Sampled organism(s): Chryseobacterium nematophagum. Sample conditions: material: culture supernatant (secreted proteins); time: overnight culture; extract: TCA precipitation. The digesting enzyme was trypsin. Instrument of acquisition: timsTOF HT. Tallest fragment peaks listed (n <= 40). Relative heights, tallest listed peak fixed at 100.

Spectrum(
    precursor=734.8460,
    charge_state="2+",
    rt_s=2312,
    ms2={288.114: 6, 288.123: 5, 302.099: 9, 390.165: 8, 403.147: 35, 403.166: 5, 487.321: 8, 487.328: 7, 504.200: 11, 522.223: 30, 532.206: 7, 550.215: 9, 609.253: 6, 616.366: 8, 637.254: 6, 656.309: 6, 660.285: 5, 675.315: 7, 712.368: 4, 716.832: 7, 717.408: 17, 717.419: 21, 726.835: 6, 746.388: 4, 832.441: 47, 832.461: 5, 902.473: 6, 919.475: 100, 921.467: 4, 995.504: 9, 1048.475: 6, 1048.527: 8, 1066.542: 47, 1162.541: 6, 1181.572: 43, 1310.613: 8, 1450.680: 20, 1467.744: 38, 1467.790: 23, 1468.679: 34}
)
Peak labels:
ion	m/z
y8	919.475
y7	832.441
y9	1066.542
y10	1181.572
b4	403.147
precursor	1468.679
a5	522.223
y6	717.419
b5	550.215
int. GED	302.099
y9-H2O	1048.527
y4	487.321
y5	616.366
y11	1310.613
b5-H2O	532.206
y12-H2O²⁺	675.315
a6	609.253
b6	637.254
b3	288.123
Peptide: TGEDFSDTENLLK
Estimated probability: 99%
Runners-up: none close
Modified residues: none
Theoretical neutral mass: 1467.6729 Da
Share of listed intensity explained: 68%
Backbone bonds with an ion: 8 of 12
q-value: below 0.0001
Order taken from the database: T1-G2, N10-K13